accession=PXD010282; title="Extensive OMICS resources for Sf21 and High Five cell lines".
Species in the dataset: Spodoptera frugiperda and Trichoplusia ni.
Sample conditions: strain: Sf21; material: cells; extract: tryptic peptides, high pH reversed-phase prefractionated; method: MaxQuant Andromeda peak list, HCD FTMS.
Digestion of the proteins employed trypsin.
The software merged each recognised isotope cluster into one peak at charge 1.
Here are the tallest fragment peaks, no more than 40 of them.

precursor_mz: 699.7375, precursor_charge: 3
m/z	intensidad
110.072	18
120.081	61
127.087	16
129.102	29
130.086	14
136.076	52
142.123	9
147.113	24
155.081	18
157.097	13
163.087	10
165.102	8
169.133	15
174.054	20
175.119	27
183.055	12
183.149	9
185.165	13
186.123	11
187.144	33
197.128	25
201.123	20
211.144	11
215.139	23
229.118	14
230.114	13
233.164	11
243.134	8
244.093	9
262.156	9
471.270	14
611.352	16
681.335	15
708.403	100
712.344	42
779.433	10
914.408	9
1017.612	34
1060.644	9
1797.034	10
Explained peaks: 175.12 (y(1)); 611.35 (y(5)); 1017.61 (y(9)); 215.14 (b(2)); 197.13 (b(2)-H2O); 187.14 (a(2))
Top hit: ITSPPVLEDKPLVPPELPR
How sure: probable
Elemental formula: C97H161N23O28 | Error: +1.2 ppm | Bond coverage: 4 of 18 | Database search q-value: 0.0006 | Neutral mass: 2096.191 Da | Residues the ladder does not order: I1-T2, S3-K10, P11-P14, P15-P18